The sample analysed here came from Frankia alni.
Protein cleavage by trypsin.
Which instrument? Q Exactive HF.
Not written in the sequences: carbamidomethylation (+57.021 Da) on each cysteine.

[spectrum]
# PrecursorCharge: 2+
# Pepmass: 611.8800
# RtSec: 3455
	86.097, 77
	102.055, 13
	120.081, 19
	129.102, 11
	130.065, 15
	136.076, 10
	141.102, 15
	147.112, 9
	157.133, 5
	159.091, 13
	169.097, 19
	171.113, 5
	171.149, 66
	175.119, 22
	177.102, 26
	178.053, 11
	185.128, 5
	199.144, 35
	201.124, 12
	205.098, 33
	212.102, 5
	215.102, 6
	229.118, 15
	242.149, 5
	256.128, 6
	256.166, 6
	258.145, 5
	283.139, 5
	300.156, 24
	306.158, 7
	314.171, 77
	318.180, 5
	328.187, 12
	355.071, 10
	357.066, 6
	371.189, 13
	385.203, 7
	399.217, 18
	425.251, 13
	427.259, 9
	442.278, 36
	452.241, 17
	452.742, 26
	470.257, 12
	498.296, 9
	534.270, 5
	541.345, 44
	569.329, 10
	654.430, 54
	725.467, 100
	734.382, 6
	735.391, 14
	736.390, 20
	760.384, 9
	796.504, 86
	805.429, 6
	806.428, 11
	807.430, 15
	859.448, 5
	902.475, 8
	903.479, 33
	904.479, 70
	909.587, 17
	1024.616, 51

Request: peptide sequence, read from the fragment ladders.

The precursor ion at m/z 611.8800 carries charge 2+, so its neutral mass is 1221.745 Da.

Reading the y ions from the C-terminus, with water plus a proton (19.018) as the start:
y1 175.119: +156.101 = R
y? 442.278: +267.159 = residues not identified by this step
y? 541.345: +99.067 = V
y? 654.430: +113.085 = L/I
y? 725.467: +71.037 = A
y? 796.504: +71.037 = A
y? 909.587: +113.083 = L/I
y? 1024.616: +115.029 = D
The last y ion falls 198.14 short of MH+, which corresponds to maybe V + V

b series, reading in from the N-terminus, initial value a proton (1.007):
b2 199.144: +198.137 = maybe V + V
b3 314.171: +115.027 = D
b4 427.259: +113.088 = L/I
b5 498.296: +71.037 = A
b6 569.329: +71.033 = A

Putting the steps together: <gap 198.137>DLAALV<gap 267.159>R. This is not a full sequence. Read L as L or I.

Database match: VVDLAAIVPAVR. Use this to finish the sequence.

The gap of 198.137 is VV, calculated 198.137.
The gap of 267.159 is PAV, calculated 267.158.
Whole peptide: calculated 1221.745 Da, measured 1221.745.

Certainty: near certain, 99%
Ions assigned:
mz,ion
86.10,immonium L/I
141.10,internal PA-CO
157.13,internal LA-CO
169.10,internal PA
171.11,internal AV
171.15,a2
175.12,y1
185.13,internal LA
199.14,b2
201.12,internal DL-CO
215.10,internal VD
229.12,internal DL
256.17,internal LAA
300.16,internal DLA
314.17,b3
328.19,internal VDL
425.25,y4-NH3
427.26,b4
442.28,y4
498.30,b5
541.35,y5
569.33,b6
654.43,y6
725.47,y7
796.50,y8
909.59,y9
1024.62,y10
Apparently also in the isolation window: GFLPASLVEMR [z=2] - b2 205.10, y2 306.16, b3 318.18, y4 534.27, y6 734.38, y7 805.43, y8 902.48